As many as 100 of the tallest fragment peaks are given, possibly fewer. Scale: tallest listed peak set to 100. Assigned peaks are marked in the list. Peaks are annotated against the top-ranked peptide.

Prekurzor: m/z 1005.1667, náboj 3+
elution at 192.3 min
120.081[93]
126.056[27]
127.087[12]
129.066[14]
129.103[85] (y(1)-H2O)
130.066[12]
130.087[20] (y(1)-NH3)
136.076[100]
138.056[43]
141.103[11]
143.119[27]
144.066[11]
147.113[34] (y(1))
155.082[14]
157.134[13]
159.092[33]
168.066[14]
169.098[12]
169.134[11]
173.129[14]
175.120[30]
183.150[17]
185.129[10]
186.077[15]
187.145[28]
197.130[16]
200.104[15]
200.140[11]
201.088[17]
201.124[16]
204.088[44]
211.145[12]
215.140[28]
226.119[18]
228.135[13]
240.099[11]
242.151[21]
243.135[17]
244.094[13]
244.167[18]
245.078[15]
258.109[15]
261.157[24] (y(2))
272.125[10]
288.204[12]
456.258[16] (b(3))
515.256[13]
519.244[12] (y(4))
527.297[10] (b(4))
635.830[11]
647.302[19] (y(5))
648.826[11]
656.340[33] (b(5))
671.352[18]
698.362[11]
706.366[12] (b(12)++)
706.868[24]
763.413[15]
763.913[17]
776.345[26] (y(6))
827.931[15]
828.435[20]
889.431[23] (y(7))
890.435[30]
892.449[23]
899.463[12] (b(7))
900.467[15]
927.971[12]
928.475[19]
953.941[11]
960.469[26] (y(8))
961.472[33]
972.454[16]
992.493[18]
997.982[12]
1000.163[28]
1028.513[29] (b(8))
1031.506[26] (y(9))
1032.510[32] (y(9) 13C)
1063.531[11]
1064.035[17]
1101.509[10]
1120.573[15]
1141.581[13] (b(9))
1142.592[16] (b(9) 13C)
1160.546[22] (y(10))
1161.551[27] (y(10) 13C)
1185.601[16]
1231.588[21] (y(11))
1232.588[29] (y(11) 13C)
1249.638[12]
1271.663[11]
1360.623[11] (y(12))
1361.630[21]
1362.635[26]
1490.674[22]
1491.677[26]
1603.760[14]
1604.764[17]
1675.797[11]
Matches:
#1 [+57.0215]-RLEAEKDELQAALEEAEAALEQEENK (0.70)
#2 something unlisted (0.30)

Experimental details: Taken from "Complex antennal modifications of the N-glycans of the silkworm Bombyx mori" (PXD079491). The sample derives from Bombyx mori. Sample details: extract: HILIC glycopeptide enrichment, trypsin in-solution digest. Cleaved with trypsin. Fragmentation was carried out by HCD, with Q Exactive HF as the instrument.